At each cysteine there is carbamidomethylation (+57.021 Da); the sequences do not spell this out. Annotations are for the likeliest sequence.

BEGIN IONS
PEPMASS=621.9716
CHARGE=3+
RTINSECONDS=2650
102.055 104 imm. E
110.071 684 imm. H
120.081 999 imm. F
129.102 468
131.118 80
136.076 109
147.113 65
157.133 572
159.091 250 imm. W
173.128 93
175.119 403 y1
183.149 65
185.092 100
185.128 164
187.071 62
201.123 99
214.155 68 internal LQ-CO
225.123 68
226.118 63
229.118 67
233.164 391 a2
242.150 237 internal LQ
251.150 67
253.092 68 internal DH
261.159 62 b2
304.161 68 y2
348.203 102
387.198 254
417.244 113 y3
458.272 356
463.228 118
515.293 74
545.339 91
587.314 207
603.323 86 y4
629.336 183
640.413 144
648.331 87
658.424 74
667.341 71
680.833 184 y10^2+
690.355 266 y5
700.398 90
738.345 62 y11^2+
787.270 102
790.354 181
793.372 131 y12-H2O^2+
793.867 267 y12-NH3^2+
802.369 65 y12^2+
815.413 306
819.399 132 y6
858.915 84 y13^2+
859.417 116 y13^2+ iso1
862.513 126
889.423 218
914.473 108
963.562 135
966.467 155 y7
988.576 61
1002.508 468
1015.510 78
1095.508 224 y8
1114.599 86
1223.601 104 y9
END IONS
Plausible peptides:
1. FLQDHKEFESWLER (confidence 99%)
PTMs: none
Calculated mass: 1862.8951 Da
Mass error: -1.2 ppm
Intensity explained: 48%
Backbone bonds with an ion: 13 of 13
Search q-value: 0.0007
Species: Homo sapiens
Residues the ladder does not order: none

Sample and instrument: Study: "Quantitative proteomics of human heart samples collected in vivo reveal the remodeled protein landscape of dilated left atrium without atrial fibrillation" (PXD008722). Sample source (organism): Homo sapiens. Sample conditions: material: right atrium biopsy; clinical group: mitral valve regurgitation; fraction: 11. The digesting enzyme was trypsin. Acquisition: HCD on Q Exactive.